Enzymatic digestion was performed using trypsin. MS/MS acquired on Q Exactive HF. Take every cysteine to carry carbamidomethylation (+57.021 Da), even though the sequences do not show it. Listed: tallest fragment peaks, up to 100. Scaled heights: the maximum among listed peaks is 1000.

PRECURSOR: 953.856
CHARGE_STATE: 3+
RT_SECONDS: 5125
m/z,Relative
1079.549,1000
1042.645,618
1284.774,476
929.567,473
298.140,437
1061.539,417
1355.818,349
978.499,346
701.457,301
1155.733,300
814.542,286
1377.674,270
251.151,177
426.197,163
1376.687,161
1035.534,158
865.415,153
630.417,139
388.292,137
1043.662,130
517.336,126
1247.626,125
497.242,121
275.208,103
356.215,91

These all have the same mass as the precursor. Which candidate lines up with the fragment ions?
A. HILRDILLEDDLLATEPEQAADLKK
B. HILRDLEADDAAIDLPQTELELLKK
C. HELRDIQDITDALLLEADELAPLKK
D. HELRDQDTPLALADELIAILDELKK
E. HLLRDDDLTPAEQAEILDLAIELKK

E, namely HLLRDDDLTPAEQAEILDLAIELKK. Matched b and y ion counts: 3 for A, 4 for B, 2 for C, 7 for D and 17 for E.

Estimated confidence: high, 99%
Explained peaks: {"y2": 275.208, "y3": 388.292, "y4": 517.336, "y5": 630.417, "y6": 701.457, "y7": 814.542, "y8": 929.567, "y9": 1042.645, "y10": 1155.733, "y11": 1284.774, "y12": 1355.818, "b2": 251.151, "b7": 865.415, "b8": 978.499, "b9": 1079.549, "b11": 1247.626, "b12": 1376.687, "b9-H2O": 1061.539, "int PAE": 298.140, "int PAEQ": 426.197}